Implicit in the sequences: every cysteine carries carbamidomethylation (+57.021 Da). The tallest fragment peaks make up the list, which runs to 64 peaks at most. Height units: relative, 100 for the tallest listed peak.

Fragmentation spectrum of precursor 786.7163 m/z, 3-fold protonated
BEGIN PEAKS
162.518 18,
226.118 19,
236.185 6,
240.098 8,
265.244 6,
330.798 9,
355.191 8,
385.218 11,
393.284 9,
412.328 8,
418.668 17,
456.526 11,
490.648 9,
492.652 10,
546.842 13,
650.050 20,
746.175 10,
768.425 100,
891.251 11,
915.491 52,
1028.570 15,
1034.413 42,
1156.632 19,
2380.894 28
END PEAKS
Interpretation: ELAGS(+79.97)PVDGQPAGALFPQGLEPK - low, 60%; alternatively none of these - low, 40%
Neutral mass: 2357.127 Da
Assigned peaks: 768.425 (y7); 915.491 (y8); 1034.413 (b10); 226.118 (int(QP)); 1156.632 (y11); 1028.570 (y9); 355.191 (y3-H2O)

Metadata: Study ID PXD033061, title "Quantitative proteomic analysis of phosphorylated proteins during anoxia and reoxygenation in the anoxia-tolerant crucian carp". Derived from Carassius carassius. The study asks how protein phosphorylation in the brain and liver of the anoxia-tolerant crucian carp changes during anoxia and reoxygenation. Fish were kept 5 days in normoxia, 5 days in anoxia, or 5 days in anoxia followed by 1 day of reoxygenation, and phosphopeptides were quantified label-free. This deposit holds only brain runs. Sample details: material: brain; extract: phosphopeptides (TiO2 enrichment). Digestion protease: trypsin. Data were collected on Q Exactive.